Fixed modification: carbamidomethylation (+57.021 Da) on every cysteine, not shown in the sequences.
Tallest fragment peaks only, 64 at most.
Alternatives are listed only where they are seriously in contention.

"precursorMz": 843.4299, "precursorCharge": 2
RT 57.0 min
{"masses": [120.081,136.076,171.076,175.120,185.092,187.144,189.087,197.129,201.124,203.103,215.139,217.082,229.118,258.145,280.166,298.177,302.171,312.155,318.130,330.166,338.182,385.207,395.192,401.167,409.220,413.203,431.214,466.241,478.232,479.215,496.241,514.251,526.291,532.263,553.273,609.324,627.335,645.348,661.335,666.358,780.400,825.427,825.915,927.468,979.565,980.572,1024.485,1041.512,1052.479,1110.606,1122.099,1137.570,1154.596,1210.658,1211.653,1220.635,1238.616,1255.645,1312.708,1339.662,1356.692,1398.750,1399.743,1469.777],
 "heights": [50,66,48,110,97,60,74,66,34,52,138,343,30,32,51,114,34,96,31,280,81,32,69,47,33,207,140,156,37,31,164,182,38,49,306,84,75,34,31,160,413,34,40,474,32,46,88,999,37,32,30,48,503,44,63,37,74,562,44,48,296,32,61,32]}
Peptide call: TDLTTLNFNLSGAYR
Match confidence: very strong
Next best: -
PTMs: none | Chemical formula: C74H116N20O25 | Calculated monoisotopic mass: 1684.8420 Da | Matched intensity: 83% | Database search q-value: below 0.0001 | From protein: Long-chain fatty acid transport protein (fadL, A0A6L9JTP2) | Protein's organism: Photorhabdus laumondii | Observed mass: 1684.845 Da | Stretches of unproven order: T1-D2
Peaks accounted for: 175.120: y(1)+ +R; 338.182: y(2)+ +Y; 409.220: y(3)+ +A; 466.241: y(4)+ +G; 553.273: y(5)+ +S; 666.358: y(6)+ +L; 780.400: y(7)+ +N; 927.468: y(8)+ +F; 1041.512: y(9)+ +N; 1154.596: y(10)+ +L; 1255.645: y(11)+ +T; 1356.692: y(12)+ +T; 1469.777: y(13)+ +L; 217.082: b(2)+ +TD; 330.166: b(3)+ +L; 431.214: b(4)+ +T; 532.263: b(5)+ +T; 645.348: b(6)+ +L; 1024.485: y(9)-NH3+; 1137.570: y(10)-NH3+; 1238.616: y(11)-NH3+; 1339.662: y(12)-NH3+; 312.155: b(3)-H2O+; 413.203: b(4)-H2O+; 514.251: b(5)-H2O+; 627.335: b(6)-H2O+; 189.087: a(2)+; 302.171: a(3)+; 185.092: internal TT-H2O; 187.144: internal LT-CO; 197.129: internal LT-H2O; 201.124: internal LS; 203.103: internal TT; 215.139: internal LT; 229.118: internal DL; 258.145: internal LSG; 120.081: imm. F; 136.076: imm. Y

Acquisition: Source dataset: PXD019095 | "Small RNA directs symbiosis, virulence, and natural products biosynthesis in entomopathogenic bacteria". This one is from Photorhabdus laumondii. The peptides result from digestion with trypsin. Instrument = Q Exactive.